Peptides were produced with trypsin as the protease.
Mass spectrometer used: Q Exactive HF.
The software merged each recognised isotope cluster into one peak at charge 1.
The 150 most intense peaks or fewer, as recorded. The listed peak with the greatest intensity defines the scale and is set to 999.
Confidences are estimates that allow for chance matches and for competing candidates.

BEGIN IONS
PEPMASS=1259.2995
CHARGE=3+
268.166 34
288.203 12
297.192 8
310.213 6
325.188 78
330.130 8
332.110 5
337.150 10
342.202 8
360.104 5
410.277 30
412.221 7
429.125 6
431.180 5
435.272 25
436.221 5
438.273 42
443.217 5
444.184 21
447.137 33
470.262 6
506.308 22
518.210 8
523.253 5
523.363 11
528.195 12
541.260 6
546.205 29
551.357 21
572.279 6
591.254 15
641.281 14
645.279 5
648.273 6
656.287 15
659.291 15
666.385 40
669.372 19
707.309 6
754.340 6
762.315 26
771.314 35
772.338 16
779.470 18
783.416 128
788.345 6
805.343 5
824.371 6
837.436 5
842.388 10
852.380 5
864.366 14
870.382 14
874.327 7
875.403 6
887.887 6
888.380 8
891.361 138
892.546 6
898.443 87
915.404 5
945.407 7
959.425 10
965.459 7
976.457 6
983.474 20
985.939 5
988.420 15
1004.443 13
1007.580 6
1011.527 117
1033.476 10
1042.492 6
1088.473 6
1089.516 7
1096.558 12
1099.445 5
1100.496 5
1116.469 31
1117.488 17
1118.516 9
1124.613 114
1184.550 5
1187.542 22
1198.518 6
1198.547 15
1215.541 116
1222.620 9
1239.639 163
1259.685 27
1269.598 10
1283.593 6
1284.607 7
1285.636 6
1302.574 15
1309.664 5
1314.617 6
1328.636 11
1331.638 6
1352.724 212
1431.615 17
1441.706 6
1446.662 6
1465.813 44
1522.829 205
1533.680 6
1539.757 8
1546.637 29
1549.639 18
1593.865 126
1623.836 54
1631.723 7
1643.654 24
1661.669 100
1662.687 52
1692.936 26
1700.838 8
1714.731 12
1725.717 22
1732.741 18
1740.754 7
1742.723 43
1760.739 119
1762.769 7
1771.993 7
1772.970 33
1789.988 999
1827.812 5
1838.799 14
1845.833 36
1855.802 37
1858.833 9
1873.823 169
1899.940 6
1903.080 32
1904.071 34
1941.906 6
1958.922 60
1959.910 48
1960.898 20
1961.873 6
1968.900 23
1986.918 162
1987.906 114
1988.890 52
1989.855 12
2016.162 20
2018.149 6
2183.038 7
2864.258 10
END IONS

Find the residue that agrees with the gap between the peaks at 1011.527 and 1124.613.
For a gap of 113.086, the match is leucine or isoleucine (L/I), with residue mass 113.084.

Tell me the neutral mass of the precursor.
It comes to 3774.877 Da, via (m/z − 1.00728) × 3.

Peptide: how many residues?
It contains 34 residues.

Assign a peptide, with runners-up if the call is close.
GRDDFGNEPQVSEDDVLIPVAGILDILDNYAFIR
Est. probability: 99%

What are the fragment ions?
y16 at 1789.988, y11 at 1352.724, y13 at 1522.829, b17 at 1873.823, y10 at 1239.639, b18 at 1986.918, b8 at 891.361, y6 at 783.416, y14 at 1593.865, b16 at 1760.739, y8 at 1011.527, b11 at 1215.541, b18 13C at 1987.906, y9 at 1124.613, b15 at 1661.669, y7 at 898.443, internal PQV at 325.188, a18 at 1958.922, a18 13C at 1959.910, y12 at 1465.813, b16-H2O at 1742.723, internal PVAGI at 438.273, b17-H2O at 1855.802, a17 at 1845.833, internal PVA at 268.166, y17 13C at 1904.071, internal SEDD at 447.137, y16-NH3 at 1772.970, y17 at 1903.080, b10 at 1116.469, b14 at 1546.637, y15 at 1692.936, b7 at 762.315, y3 at 435.272, b15-H2O at 1643.654, b18-H2O at 1968.900, y4 at 506.308, a11 at 1187.542, b4 at 444.184, internal PVAGIL at 551.357, a18 13C2 at 1960.898, y18 at 2016.162, y5 at 669.372, a16 at 1732.741, b13 at 1431.615, b12 at 1302.574, internal PQVSED at 656.287, b5 at 591.254, b9 at 988.420, y2 at 288.203, b19-H2O(2+) at 1033.476, y10-NH3 at 1222.620, internal DDV at 330.130, internal ILD at 342.202, b8-NH3 at 874.327, b20 at 2183.038, internal PQVS at 412.221, b11-NH3 at 1198.518, internal IPV at 310.213, a10 at 1088.473, internal PQVSE at 541.260, b6 at 648.273, b19(2+) at 1042.492, b13-H2O(2+) at 707.309, internal EDD at 360.104, internal DDVL at 443.217, b10-NH3 at 1099.445, internal SED at 332.110, internal VSED at 431.180

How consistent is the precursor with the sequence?
The error is +0.7 ppm relative to the theoretical m/z of 1259.2986.